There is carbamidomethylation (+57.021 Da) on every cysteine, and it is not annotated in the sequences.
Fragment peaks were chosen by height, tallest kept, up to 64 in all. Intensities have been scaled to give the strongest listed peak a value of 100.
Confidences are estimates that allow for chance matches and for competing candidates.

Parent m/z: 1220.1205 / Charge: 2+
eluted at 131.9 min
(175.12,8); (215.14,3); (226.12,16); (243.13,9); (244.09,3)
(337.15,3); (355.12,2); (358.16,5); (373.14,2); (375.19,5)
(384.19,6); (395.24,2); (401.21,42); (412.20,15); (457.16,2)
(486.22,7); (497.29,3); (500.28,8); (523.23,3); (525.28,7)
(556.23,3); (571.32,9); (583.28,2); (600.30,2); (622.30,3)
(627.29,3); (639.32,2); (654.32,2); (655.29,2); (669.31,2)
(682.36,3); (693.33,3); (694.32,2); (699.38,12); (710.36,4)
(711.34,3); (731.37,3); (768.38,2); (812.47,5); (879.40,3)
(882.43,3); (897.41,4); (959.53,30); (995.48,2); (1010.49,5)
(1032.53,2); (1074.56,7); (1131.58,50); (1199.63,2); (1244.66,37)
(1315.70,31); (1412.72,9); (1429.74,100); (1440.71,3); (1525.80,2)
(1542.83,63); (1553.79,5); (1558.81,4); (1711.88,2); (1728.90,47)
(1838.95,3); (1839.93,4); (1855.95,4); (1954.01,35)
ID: LEDQPQWINALGDFIQAVPER
Match confidence: 65%
Alternatives: LEDQPQWLNALGDFIQAVPER, 35%
Mass alone cannot separate the I and L versions.
Observed mass: 2438.226 Da
Peak assignments, taking the likeliest candidate:
  1429.74 y13
  1542.83 y14
  1131.58 y10
  1728.90 y15
  401.21 y3
  1244.66 y11
  1954.01 y17
  1315.70 y12
  959.53 y8
  226.12 internal QP
  412.20 internal PQW
  699.38 y6
  243.13 b2
  1412.72 y13-NH3
  571.32 y5
  175.12 y1
  500.28 y4
  1074.56 y9
  525.28 internal PQWI
  486.22 b4
  358.16 b3
  812.47 y7
  1010.49 b8
  710.36 internal PQWINA
  897.41 b7
  1839.93 y16-NH3
  682.36 y6-NH3
  215.14 a2
  1838.95 y16-H2O
  244.09 internal DQ
  879.40 b7-H2O
  1711.88 y15-NH3
  639.32 internal PQWIN
  1032.53 y18-H2O++
  355.12 internal EDQ-H2O
  373.14 internal EDQ
  583.28 b5
  1525.80 y14-NH3

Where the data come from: Sample origin: Staphylococcus aureus. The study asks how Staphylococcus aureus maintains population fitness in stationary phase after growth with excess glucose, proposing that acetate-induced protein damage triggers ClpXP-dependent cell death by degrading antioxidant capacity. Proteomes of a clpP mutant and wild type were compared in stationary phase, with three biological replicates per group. Enzyme used for proteolysis: trypsin. MS used: Orbitrap Fusion Lumos.